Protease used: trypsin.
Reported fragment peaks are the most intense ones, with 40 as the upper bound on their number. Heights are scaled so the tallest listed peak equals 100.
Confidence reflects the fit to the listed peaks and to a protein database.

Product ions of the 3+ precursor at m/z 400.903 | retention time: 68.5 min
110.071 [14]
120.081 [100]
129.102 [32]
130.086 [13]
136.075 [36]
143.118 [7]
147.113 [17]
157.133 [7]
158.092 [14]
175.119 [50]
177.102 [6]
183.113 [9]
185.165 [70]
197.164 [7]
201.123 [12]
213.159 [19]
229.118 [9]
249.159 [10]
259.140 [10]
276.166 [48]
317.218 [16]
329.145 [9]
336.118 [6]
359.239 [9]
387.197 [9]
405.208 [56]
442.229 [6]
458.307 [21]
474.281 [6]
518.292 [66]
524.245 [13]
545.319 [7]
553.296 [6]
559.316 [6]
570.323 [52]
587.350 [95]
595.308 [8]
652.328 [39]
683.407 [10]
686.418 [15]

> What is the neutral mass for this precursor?
The m/z less the proton mass (1.00728), all multiplied by 3, is 1199.687 Da.

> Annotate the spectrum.
y1-17 158.092; y1 175.119; y2-17 259.140; y2 276.166; int VND 329.145; y3-18 387.197; y3 405.208; int IVND 442.229; y4 518.292; b5-17 553.296; b5 570.323; b6 683.407

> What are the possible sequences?
#1 KIVNDLIETR (99%)

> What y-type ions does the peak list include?
y1, y2, y3 and y4.

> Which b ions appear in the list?
b5 and b6.

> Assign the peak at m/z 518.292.
The m/z 518.292 peak is y4, meaning the last 4 residues (IETR), charge 1+.

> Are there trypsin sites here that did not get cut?
1, on the C-terminal side of K1.